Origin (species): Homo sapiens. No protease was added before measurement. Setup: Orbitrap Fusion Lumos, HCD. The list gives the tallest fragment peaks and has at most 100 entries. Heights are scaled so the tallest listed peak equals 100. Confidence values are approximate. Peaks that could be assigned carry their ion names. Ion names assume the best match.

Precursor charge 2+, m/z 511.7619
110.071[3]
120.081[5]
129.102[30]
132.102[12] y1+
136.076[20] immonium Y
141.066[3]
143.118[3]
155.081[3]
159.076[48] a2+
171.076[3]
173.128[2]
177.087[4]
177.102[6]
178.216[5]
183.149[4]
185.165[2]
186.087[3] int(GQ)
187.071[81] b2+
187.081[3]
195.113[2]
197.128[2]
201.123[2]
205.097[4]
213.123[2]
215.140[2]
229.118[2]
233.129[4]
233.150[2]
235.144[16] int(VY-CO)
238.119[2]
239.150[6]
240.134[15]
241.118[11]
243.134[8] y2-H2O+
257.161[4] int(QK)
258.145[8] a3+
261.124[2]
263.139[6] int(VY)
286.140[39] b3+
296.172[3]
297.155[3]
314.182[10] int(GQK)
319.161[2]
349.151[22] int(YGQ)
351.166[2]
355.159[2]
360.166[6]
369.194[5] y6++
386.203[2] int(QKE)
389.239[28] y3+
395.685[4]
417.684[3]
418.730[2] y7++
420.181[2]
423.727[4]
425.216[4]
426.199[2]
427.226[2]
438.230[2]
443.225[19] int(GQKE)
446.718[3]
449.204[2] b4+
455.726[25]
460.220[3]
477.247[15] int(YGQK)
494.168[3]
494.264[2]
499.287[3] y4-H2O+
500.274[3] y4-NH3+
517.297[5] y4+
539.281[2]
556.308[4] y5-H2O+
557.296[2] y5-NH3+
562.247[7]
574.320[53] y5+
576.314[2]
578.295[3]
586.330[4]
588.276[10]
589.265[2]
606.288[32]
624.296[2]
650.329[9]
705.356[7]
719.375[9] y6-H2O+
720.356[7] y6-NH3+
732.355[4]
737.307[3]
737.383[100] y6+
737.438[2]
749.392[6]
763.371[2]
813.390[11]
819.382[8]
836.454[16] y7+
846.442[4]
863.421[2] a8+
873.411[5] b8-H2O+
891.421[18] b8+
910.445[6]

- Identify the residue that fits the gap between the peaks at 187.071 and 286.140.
  The spacing of 99.069 matches valine (V), whose residue mass is 99.068.

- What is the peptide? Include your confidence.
  #1 DAVYGQKEI (confidence 99%)

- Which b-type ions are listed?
  b2, b3, b4 and b8.

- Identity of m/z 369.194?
  For m/z 369.194, the assignment is y6++: the last 6 residues (YGQKEI), charge 2+.